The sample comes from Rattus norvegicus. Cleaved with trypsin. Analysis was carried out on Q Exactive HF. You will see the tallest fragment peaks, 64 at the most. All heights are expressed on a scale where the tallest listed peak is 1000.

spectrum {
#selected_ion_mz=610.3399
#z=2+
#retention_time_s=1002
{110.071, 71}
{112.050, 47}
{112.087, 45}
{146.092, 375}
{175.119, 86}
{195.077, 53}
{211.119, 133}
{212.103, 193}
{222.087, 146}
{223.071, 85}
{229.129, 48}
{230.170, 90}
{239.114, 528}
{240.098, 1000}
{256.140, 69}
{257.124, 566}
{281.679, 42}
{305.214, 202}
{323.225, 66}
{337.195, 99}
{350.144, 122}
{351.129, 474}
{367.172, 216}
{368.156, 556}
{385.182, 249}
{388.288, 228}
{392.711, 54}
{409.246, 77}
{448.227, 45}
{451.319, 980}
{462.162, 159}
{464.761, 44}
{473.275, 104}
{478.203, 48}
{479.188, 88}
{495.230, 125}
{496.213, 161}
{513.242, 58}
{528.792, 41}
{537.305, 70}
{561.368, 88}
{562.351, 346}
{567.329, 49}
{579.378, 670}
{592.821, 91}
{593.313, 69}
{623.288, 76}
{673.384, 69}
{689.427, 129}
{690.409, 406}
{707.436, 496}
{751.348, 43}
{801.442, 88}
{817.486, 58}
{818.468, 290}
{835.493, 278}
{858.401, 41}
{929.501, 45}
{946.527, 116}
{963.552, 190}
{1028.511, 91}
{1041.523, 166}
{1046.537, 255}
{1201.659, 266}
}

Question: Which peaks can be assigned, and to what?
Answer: {"y1 +K(tmtpro)": 451.319, "y2 +Q": 579.378, "y3 +Q": 707.436, "y4 +Q": 835.493, "y5 +Q": 963.552, "b2 +QQ": 257.124, "b3 +Q": 385.182, "b4 +Q": 513.242, "y2-H2O": 561.368, "y2-NH3": 562.351, "y3-H2O": 689.427, "y3-NH3": 690.409, "y4-H2O": 817.486, "y4-NH3": 818.468, "y5-NH3": 946.527, "b2-H2O": 239.114, "b2-NH3": 240.098, "b3-H2O": 367.172, "b3-NH3": 368.156, "b4-H2O": 495.230, "b4-NH3": 496.213, "b5-H2O": 623.288, "b6-H2O": 751.348, "a2": 229.129, "tag ion": 305.214}

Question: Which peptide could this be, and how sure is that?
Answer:
1. QQQQQQK(tmtpro)	99%

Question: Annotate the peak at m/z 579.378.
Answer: Peak at m/z 579.378, assigned y2: the last 2 residues (QK), charge 1+.